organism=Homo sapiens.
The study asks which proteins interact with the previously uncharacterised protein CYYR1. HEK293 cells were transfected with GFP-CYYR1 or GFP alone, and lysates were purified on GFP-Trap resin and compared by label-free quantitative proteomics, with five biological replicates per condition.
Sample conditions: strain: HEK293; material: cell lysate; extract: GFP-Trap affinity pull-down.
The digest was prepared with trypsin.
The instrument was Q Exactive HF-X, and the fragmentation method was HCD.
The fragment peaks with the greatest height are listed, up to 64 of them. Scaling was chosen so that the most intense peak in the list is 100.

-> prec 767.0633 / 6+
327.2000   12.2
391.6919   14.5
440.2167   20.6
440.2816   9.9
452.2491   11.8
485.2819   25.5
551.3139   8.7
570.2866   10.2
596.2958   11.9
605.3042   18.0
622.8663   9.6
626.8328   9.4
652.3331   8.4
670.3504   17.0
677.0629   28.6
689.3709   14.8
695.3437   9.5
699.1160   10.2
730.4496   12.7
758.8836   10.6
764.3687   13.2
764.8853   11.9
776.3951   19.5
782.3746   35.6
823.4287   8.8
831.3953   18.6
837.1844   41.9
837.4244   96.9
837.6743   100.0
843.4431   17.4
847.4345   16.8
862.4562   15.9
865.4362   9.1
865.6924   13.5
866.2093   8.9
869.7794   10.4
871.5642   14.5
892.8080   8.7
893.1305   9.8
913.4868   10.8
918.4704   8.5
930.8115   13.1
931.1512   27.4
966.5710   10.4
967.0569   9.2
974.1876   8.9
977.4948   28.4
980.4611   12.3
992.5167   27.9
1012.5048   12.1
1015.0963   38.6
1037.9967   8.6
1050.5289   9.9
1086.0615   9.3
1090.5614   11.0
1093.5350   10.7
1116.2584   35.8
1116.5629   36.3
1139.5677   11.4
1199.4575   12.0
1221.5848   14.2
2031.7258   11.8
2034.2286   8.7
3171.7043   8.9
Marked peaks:
ion	m/z
b7++	391.6919
b8++	440.2167
b10++	570.2866
b11++	626.8328
b6	695.3437
b7-H2O	764.3687
b7	782.3746
y15++	843.4431
b9	992.5167
y27+++	1050.5289
b10	1139.5677
Hits:
#1 RPTPQDSPIFLPVDDTSFRWVESLKGILADEDSSRPVWLK (low, 60%)